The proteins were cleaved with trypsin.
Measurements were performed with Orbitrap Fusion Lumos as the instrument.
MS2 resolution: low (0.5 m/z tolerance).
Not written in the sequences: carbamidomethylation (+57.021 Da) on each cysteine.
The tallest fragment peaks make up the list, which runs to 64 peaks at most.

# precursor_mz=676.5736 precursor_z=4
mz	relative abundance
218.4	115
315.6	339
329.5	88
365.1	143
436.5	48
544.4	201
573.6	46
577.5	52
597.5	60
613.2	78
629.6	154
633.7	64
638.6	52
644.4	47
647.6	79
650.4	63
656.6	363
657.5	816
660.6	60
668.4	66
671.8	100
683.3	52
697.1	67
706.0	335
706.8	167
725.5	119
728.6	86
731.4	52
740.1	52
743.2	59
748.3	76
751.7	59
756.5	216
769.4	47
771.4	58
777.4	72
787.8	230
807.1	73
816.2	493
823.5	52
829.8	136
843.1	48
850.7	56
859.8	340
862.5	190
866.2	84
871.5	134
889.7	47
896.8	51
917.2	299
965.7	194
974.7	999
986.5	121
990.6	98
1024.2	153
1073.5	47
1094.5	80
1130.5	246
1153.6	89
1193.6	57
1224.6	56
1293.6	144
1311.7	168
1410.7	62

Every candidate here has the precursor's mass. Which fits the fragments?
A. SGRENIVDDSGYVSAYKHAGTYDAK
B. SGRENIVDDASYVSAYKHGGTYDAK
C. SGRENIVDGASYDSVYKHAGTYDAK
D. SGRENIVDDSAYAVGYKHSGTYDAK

Candidate A.

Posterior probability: 99%
Interpreted peaks: 218.4 y2, 329.5 b6++, 436.5 b8++, 544.4 b5, 573.6 y16+++, 577.5 y10++, 597.5 y5, 656.6 y12++, 657.5 b6, 683.3 y19+++, 706.0 y13++, 725.5 y7, 728.6 a7, 756.5 b7, 787.8 y14++, 807.1 y15-H2O++, 816.2 y15++, 829.8 b23+++, 850.7 y16-H2O++, 859.8 y16++, 862.5 y8, 871.5 b8, 917.2 y17++, 965.7 y18-H2O++, 974.7 y18++, 986.5 b9, 990.6 y9, 1024.2 y19++, 1073.5 b10, 1130.5 b11, 1153.6 y10, 1224.6 y11, 1293.6 b12, 1311.7 y12, 1410.7 y13